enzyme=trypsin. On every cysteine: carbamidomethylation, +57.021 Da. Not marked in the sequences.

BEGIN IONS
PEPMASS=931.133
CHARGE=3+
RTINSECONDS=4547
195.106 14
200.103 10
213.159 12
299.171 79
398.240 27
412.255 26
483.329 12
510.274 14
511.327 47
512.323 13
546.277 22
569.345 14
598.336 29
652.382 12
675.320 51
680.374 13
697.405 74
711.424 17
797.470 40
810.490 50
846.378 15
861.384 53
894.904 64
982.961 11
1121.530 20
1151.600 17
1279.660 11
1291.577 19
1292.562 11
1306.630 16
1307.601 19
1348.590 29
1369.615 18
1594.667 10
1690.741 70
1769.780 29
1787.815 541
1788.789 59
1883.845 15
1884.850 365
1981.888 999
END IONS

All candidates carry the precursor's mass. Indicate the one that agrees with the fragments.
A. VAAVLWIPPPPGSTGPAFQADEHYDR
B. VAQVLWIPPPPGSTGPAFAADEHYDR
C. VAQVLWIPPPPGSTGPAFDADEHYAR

Pick C, VAQVLWIPPPPGSTGPAFDADEHYAR.

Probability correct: 0.99
Peak assignments: 1981.888: y19+ | 1787.815: y17+ | 1884.850: y18+ | 299.171: b3+ | 697.405: b6+ | 1690.741: y16+ | 861.384: y7+ | 675.320: y5+ | 810.490: b7+ | 511.327: b5+ | 1769.780: y17-H2O+ | 1348.590: y12+ | 398.240: b4+ | 412.255: internal AQVL | 546.277: y4+ | 1291.577: y11+ | 512.323: internal VLWI | 680.374: b6-NH3+ | 483.329: a5+ | 213.159: internal VL | 200.103: internal AQ